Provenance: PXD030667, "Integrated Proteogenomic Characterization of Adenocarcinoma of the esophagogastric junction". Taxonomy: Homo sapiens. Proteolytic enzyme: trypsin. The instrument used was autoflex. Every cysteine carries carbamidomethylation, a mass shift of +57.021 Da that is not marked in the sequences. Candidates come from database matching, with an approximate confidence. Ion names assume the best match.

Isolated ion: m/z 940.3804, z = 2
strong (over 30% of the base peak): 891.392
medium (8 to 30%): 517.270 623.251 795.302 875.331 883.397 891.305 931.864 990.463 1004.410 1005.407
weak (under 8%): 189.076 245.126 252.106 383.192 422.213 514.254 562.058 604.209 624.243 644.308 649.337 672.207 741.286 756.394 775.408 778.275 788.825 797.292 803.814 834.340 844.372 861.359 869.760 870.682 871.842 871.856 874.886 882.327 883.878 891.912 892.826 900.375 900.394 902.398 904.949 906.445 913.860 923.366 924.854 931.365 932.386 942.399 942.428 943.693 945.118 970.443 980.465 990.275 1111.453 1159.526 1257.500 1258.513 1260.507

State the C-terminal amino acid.
Arginine, written R.

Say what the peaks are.
517.270: y_5; 741.286: y_7; 1257.500: y_13; 871.856: y_17²⁺; 252.106: b_2; 623.251: b_5; 795.302: b_7; 882.327: b_8; 245.126: y_2-NH3; 756.394: y_8-H3PO4; 422.213: y_9-H3PO4²⁺; 1159.526: y_13-H3PO4; 778.275: b_7-NH3; 891.392: precursor-H3PO4²⁺; 931.365: precursor-H2O²⁺; 931.864: precursor-NH3²⁺; 1258.513: y_13+i

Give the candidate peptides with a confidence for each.
HNQQDGDSGSLGS(ph)PSASR
Probability: 0.98

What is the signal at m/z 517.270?
m/z 517.270 represents y_5, namely the last 5 residues (PSASR), charge 1+.

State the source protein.
Sphingomyelin phosphodiesterase 3 (SMPD3, Q9NY59), residues 282 to 299.